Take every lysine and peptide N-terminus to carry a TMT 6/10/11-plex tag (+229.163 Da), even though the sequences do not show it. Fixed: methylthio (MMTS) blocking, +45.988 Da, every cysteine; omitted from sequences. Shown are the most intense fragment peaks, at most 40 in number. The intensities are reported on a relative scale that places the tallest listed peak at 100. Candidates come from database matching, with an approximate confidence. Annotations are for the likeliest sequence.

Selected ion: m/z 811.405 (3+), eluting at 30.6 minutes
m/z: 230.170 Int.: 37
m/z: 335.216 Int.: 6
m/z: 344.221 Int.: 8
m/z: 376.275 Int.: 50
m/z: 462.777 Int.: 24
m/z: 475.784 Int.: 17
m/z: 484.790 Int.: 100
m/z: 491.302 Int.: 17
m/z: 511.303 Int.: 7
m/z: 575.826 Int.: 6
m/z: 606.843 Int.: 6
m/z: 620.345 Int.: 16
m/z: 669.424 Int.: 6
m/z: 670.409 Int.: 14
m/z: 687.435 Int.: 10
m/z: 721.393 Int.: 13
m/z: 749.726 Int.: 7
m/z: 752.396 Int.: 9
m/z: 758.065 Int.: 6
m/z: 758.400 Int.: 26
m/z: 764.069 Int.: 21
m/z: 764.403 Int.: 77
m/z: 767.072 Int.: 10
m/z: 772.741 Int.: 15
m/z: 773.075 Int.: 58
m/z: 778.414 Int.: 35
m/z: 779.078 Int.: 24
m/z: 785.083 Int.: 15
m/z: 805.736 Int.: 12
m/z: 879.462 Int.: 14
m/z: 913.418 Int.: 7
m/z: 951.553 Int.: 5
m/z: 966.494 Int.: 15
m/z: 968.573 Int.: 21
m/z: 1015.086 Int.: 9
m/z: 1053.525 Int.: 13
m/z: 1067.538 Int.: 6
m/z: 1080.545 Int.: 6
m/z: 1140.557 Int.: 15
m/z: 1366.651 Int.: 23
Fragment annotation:
y1 +K: 376.275
y2 +D: 491.302
y3 +E: 620.345
y4 +T: 721.393
y5 +G: 778.414
y6 +T: 879.462
y7 +S: 966.494
y8 +S: 1053.525
y9 +S: 1140.557
y11 +PE: 1366.651
b4: 687.435
b4²⁺: 344.221
b4-H2O: 669.424
b4-NH3: 670.409
b4-H2O²⁺: 335.216
b7-H3PO4: 968.573
b7-H3PO4²⁺: 484.790
cleaved tag: 230.170
Putative peptide: SRLTPTT(ph)PESSSTGTEDK
Posterior probability: 0.85
Alternative assignments: SRLTPT(ph)TPESSSTGTEDK - 0.15
Too few site-determining ions to place the modification firmly.
Modified residues: phosphorylation on T7
Theoretical neutral mass: 2431.1885 Da
Bonds covered: 11 of 17
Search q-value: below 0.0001
Protein match: Sequestosome-1 (Sqstm1, Q64337)
Location: 266-283
Order not fixed by the main ion series: S1-T4, P5-T7, P8-E9

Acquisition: Organism: Mus musculus. Sample details: strain: C57BL/6J; material: quadriceps muscle; extract: TiO2 phosphopeptide enrichment (acetyl-lysine flow-through); sex: male; mixed groups: young, aged, aged + Corylin, pooled reference. The protease used was trypsin. Acquired on Orbitrap Fusion Lumos.